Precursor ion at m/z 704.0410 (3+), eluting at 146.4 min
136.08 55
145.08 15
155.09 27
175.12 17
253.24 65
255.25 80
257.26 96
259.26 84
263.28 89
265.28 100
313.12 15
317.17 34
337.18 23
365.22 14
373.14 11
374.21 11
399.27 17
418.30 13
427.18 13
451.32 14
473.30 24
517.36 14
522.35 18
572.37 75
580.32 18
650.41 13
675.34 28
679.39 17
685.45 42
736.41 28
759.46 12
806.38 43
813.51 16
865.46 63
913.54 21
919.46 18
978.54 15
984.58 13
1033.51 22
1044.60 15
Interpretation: (+304.21)-SSTVGEIVNLMSVDAQR
Assignment confidence: 0.99
Chemical formula: C82[13C]7H153N23[15N]2O31S
Precursor error: -2.3 ppm
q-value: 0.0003
Neutral mass: 2109.101 Da
Interpreted peaks:
136.08 55 ?
145.08 15 ?
155.09 27 ?
175.12 17 y1
253.24 65 ?
255.25 80 ?
257.26 96 ?
259.26 84 ?
263.28 89 ?
265.28 100 ?
313.12 15 ?
317.17 34 ?
337.18 23 ?
365.22 14 ?
373.14 11 ?
374.21 11 y3
399.27 17 ?
418.30 13 ?
427.18 13 ?
451.32 14 ?
473.30 24 ?
517.36 14 ?
522.35 18 ?
572.37 75 ?
580.32 18 b3
650.41 13 ?
675.34 28 y6
679.39 17 b4
685.45 42 ?
736.41 28 b5
759.46 12 ?
806.38 43 y7
813.51 16 ?
865.46 63 b6
913.54 21 ?
919.46 18 y8
978.54 15 b7
984.58 13 ?
1033.51 22 y9
1044.60 15 ?

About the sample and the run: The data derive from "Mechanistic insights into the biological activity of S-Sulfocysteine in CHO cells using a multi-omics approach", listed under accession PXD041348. The biological material was derived from Cricetulus griseus. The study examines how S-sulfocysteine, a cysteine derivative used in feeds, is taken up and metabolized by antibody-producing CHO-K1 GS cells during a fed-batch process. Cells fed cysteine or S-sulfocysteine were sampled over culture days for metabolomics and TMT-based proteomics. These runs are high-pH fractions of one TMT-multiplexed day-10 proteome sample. The sample was digested using trypsin. Instrument = timsTOF Pro.